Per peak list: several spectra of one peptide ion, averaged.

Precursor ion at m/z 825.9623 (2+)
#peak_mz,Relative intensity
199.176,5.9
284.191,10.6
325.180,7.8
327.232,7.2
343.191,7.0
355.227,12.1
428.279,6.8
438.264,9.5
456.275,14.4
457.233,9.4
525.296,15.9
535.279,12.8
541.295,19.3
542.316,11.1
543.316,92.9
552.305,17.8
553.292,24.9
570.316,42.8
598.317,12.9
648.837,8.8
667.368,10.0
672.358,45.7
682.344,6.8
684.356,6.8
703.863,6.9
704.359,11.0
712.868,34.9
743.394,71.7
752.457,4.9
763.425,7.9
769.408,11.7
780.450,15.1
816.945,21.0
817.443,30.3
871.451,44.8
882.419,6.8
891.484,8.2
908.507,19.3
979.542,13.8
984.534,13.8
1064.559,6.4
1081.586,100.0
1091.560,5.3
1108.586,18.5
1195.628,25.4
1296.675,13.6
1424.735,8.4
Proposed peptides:
* LIGATNPLQAEPGTIR	0.99
PTMs: none | Theoretical neutral mass: 1649.9101 Da
Peak annotations: y10 (1081.586) | y5 (543.316) | y7 (743.394) | y6 (672.358) | y8 (871.451) | b6 (570.316) | y14^2+ (712.868) | prec-17^2+ (817.443) | y11 (1195.628) | b6-17 (553.292) | prec-18^2+ (816.945) | b9 (908.507) | y10^2+ (541.295) | b11 (1108.586) | b6-18 (552.305) | b8 (780.450) | b5 (456.275) | y9 (984.534) | b10 (979.542) | y12 (1296.675) | y11^2+ (598.317) | b4 (355.227) | y15^2+ (769.408) | a6 (542.316) | y14-17^2+ (704.359) | b3 (284.191) | b7 (667.368) | b5-18 (438.264) | y12^2+ (648.837) | y14 (1424.735) | b9-17 (891.484) | b8-17 (763.425) | internal-NPL (325.180) | a4 (327.232) | internal-IGAT (343.191) | y14-18^2+ (703.863) | a5 (428.279) | y13^2+ (684.356) | y10-17 (1064.559) | a2 (199.176) | b11-17 (1091.560) | a8 (752.457)

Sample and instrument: Taxonomy: Zea mays. Fragmentation mode: CID.